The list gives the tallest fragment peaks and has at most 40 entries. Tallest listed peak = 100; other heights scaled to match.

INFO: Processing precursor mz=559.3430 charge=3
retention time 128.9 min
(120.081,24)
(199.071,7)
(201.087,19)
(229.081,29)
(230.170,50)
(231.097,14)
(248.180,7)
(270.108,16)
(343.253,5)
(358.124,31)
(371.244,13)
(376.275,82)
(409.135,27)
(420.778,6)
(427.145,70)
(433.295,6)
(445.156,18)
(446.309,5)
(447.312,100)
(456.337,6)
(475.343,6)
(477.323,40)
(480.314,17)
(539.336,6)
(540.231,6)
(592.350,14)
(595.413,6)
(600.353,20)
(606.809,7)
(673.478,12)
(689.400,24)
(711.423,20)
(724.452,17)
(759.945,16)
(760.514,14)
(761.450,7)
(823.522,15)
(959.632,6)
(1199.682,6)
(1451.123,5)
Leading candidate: [TMT6plex]-LIREVFPDTK[TMT6plex]
Certainty: 0.99
Alternative assignments: n/a
Modified residues: a TMT 6/10/11-plex tag on the N-terminus and a TMT 6/10/11-plex tag on K10
Formula: C72[13C]8H132N16[15N]2O20
Calculated monoisotopic mass: 1675.0074 Da
Precursor error: -0.2 ppm
Bond coverage: 8 of 9
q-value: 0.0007
Source protein: Acid sphingomyelinase-like phosphodiesterase 3b (SMPDL3B, Q92485)
Location: 118-127
Taxon: Homo sapiens
Residues the ladder does not order: R3-E4
Peak annotations: 120.081 = imm. F | 230.170 = whole tag | 343.253 = b1 | 371.244 = b4²⁺ | 376.275 = y1 | 420.778 = b5²⁺ | 456.337 = b2 | 477.323 = y2 | 592.350 = y3 | 595.413 = b3-NH3 | 600.353 = b8²⁺ | 689.400 = y4 | 724.452 = b4-NH3 | 823.522 = b5-NH3

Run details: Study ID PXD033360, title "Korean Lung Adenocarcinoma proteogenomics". The sample derives from Homo sapiens. The sample: material: lung tissue; clinical group: never-smoker lung adenocarcinoma without EGFR or ALK alteration; extract: tryptic peptides, high-pH reversed-phase fraction, global proteome; fraction: 12. The digesting enzyme was trypsin. Instrument used: Q Exactive. Fragmentation used: HCD.